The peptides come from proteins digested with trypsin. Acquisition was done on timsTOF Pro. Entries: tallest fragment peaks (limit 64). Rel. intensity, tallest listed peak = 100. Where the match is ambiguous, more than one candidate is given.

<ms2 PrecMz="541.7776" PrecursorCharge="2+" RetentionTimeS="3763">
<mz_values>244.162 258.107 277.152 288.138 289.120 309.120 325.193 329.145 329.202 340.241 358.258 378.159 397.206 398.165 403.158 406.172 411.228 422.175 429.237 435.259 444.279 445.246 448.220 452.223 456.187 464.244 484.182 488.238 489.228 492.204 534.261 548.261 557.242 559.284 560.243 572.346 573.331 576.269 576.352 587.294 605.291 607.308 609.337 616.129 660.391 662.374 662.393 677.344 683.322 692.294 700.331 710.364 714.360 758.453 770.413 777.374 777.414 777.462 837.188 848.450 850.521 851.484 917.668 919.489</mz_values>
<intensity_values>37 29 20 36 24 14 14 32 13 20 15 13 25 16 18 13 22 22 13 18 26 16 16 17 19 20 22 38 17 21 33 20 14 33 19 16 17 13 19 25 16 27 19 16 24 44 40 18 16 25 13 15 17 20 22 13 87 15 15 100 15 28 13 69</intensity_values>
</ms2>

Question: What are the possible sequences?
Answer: YAADAFSLPK
Confidence in the match: high, 99%

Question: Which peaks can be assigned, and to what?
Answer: 848.450 y8, 777.414 y7, 919.489 y9, 662.393 y6, 244.162 y2, 288.138 b3-H2O, 329.145 int AADA, 258.107 int AAD, 444.279 y4, 492.204 b5, 403.158 b4-H2O, 573.331 y5-H2O, 445.246 int FSLP

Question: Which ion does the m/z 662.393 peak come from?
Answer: Ion: y6. m/z: 662.393. Corresponds to the last 6 residues (AFSLPK), charge 1+.